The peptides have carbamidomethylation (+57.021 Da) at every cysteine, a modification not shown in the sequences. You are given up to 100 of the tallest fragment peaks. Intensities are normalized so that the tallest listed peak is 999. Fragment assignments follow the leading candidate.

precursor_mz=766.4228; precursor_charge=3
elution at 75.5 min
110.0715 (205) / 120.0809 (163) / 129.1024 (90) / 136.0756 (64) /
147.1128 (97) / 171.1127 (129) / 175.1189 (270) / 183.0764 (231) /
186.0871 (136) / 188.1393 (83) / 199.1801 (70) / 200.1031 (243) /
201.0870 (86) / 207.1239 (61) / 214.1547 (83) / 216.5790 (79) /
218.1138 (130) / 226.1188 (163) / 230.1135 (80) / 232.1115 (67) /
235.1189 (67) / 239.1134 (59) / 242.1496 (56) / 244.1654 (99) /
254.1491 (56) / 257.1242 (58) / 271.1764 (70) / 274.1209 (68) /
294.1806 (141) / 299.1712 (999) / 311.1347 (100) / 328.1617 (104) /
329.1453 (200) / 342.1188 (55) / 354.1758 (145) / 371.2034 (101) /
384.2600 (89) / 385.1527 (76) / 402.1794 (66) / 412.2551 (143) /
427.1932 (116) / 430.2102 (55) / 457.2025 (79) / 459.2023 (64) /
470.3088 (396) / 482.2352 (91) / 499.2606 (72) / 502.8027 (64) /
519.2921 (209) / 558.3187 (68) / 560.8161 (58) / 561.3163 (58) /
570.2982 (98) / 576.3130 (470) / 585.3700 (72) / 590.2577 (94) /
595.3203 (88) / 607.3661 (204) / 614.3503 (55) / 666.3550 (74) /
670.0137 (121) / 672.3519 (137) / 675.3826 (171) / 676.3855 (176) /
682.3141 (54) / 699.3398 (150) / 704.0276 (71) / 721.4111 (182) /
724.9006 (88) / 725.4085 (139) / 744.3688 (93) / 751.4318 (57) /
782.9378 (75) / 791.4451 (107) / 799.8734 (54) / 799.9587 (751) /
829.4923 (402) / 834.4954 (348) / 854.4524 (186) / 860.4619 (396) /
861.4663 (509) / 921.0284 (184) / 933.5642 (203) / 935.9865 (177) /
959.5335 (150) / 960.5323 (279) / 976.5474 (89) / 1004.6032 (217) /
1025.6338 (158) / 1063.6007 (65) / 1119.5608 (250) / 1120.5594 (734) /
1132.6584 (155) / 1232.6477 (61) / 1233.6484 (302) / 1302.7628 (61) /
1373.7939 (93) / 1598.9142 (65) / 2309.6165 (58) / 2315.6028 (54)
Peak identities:
110.0715  imm. H
175.1189  y1
183.0764  b2-H2O
201.0870  b2
242.1496  internal AGL
257.1242  internal QAG
311.1347  b3-H2O
328.1617  internal AQQ
329.1453  b3
354.1758  internal PQAG
457.2025  b4
470.3088  y4
499.2606  internal QQK(gg)
502.8027  y9++
558.3187  y10-NH3++
570.2982  internal AQQK(gg)
595.3203  internal PQAGLQ
607.3661  y5
682.3141  b5-NH3
699.3398  b5
721.4111  y6
751.4318  y14++
791.4451  y15-NH3++
799.9587  y15++
834.4954  y7
921.0284  y16++
933.5642  y8
976.5474  y17-NH3++
1004.6032  y9
1132.6584  y10
1302.7628  y12
1373.7939  y13
1598.9142  y15
First choice: (ac)-SAQQK(gg)PQAGLQAVLNHPVVR
Conf.: 99%
Formula: C99H165N33O30
Theoretical neutral mass: 2296.2400 Da
Precursor error: +2.9 ppm
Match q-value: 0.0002
From protein: Protein YOP1 (A0A0F7SNJ8)
Location: 2-21
Protein's organism: Phaffia rhodozyma
Observed mass: 2296.247 Da
Stretches of unproven order: S1-A2, G9-L10, P17-V19
Probably co-isolated: LGQICVGQVGPQFK, charge 2, m/z 765.91; its peaks: y1 147.1128, b2 171.1127, y2 294.1806, b3 299.1712, b4 412.2551, y4 519.2921, y5 576.3130, y6 675.3826, y8 860.4619, y9 959.5335, y10 1119.5608, y11 1232.6477

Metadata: The sample was sourced from Phaffia rhodozyma. Sample conditions: strain: CBS 6938; genotype: wild type; material: cells; time: 12 h culture; extract: K-ε-GG ubiquitin remnant peptide enrichment. Protein cleavage by trypsin. Spectra from Q Exactive HF-X, fragmentation method HCD.